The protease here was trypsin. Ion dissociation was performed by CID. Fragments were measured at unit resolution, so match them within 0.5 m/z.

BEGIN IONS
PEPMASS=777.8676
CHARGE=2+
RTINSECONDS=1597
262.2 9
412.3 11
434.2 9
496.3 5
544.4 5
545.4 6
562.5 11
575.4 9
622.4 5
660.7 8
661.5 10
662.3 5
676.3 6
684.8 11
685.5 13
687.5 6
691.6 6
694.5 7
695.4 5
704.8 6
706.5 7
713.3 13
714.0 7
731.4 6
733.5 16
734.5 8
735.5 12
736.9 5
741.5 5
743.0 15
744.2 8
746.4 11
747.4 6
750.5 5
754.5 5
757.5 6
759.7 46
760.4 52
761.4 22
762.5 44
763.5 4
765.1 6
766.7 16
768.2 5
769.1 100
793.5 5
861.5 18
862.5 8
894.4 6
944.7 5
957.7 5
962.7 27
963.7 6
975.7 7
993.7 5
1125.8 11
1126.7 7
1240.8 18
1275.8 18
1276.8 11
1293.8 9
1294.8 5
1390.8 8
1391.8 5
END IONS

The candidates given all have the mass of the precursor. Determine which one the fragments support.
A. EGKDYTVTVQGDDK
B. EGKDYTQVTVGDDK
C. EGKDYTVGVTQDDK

(A)
The matched b and y ions number 17 for A, 12 for B and 12 for C.

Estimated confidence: near certain
Peak annotations: 262.2 y2, 412.3 b4-H2O, 434.2 y4, 544.4 y5-H2O, 545.4 y5-NH3, 562.5 y5, 575.4 b5-H2O, 661.5 y6, 662.3 y6 iso1, 694.5 b6, 762.5 y7, 763.5 y7 iso1, 769.1 prec-H2O(2+), 793.5 b7, 861.5 y8, 862.5 y8 iso1, 894.4 b8, 944.7 y9-H2O, 962.7 y9, 963.7 y9 iso1, 975.7 b9-H2O, 993.7 b9, 1125.8 y10, 1126.7 y10 iso1, 1240.8 y11, 1275.8 b12-H2O, 1293.8 b12, 1294.8 b12 iso1, 1390.8 b13-H2O